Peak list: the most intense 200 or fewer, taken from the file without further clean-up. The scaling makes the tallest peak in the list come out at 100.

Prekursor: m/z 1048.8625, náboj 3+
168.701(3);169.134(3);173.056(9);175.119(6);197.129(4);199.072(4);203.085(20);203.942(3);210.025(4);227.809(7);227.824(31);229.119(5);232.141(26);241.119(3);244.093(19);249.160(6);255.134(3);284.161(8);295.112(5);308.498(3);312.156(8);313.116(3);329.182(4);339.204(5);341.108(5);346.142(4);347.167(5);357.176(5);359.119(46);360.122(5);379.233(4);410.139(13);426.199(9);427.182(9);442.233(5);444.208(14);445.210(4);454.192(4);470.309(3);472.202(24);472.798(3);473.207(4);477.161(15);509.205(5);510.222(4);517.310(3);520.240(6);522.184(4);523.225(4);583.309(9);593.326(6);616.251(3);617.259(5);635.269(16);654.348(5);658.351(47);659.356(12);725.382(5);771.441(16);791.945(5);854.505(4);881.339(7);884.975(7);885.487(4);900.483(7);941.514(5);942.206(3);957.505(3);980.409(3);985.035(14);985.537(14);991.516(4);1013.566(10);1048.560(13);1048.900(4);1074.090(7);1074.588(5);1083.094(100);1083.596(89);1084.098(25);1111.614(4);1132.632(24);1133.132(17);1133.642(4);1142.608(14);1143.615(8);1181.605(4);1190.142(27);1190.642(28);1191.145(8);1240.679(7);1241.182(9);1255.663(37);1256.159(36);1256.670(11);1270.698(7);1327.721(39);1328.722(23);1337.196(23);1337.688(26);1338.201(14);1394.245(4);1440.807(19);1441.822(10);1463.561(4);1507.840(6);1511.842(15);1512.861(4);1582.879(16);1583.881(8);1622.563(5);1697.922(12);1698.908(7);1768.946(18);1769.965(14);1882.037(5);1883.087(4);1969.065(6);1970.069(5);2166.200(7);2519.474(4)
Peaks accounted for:
175.119 y1 +R
232.141 y2 +G
347.167 y3 +D
658.351 y6 +PTL
771.441 y7 +I
900.483 y8 +E
1013.566 y9 +L
1142.608 y10 +E
1270.698 y11 +K
1327.721 y12 +G
1440.807 y13 +L
1511.842 y14 +A
1582.879 y15 +A
791.945 y15(2+)
1697.922 y16 +D
1768.946 y17 +A
884.975 y17(2+)
1882.037 y18 +I
941.514 y18(2+)
1969.065 y19 +S
985.035 y19(2+)
1083.094 y21(2+) +PV
1132.632 y22(2+) +V
1190.142 y23(2+) +D
1255.663 y24(2+) +M
1337.196 y25(2+) +Y
991.516 y28(3+) +ADL
173.056 b2 +DG
244.093 b3 +A
359.119 b4 +D
472.202 b5 +L
635.269 b6 +Y
881.339 b8 +MD
980.409 b9 +V
1074.090 y21-18(2+)
341.108 b4-18
454.192 b5-18
617.259 b6-18
444.208 a5
169.134 internal VP-28
197.129 internal VP
229.119 internal DL
284.161 internal PVS
295.112 internal YM
312.156 internal DVP
346.142 internal MDV
357.176 internal GADL
410.139 internal YMD
509.205 internal YMDV
523.225 internal DLYM
583.309 internal PVSIAD
360.122 b4 iso1
445.210 a5 iso1
473.207 b5 iso1
659.356 y6 iso1
985.537 y19(2+) iso1
1074.588 y21-18(2+) iso1
1083.596 y21(2+) iso1
1084.098 y21(2+) iso2
1133.132 y22(2+) iso1
1133.642 y22(2+) iso2
1143.615 y10 iso1
1190.642 y23(2+) iso1
1191.145 y23(2+) iso2
1256.159 y24(2+) iso1
1256.670 y24(2+) iso2
1328.722 y12 iso1
1337.688 y25(2+) iso1
1441.822 y13 iso1
1583.881 y15 iso1
1970.069 y19 iso1
Interpretation: DGADLYMDVPVSIADAALGKELEIPTLDGR
Confidence in the match: 0.99
PTMs: none | Monoisotopic mass: 3143.5696 Da | Error: -1.3 ppm | Matched intensity: 78% | Bonds covered: 25 of 29 | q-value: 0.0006 | Precursor neutral mass: 3143.566 Da | Order not shown by the fragments: D1-G2, P10-V11, P25-L27

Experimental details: Protease for the digest: trypsin. Spectra were acquired on Orbitrap Exploris 240.